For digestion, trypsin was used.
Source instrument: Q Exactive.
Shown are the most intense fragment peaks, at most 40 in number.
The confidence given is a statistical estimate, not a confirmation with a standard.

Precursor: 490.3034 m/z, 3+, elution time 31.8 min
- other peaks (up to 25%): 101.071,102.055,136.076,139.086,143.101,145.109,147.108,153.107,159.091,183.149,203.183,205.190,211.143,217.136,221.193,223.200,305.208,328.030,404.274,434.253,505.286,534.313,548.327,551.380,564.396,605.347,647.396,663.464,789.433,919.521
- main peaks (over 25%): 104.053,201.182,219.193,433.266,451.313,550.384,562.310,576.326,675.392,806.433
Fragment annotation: 451.313 y1 +K[+304.2054] | 550.384 y2 +V | 663.464 y3 +L | 433.266 b1 +[+304.2054]-Q | 562.310 b2 +E | 675.392 b3 +L | 806.433 b4 +M | 919.521 b5 +L | 534.313 a2 | 647.396 a3 | 101.071 Q immonium | 102.055 E immonium | 104.053 M immonium | 305.208 cleaved tag
Ranked matches:
- [+304.2054]-QELMLVK[+304.2054] (confident)
Modified residues: an iTRAQ 8-plex tag on the N-terminus and an iTRAQ 8-plex tag on K7
Matched intensity: 59%
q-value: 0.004
Taxon: Ctenopharyngodon idella
Stretches of unproven order: none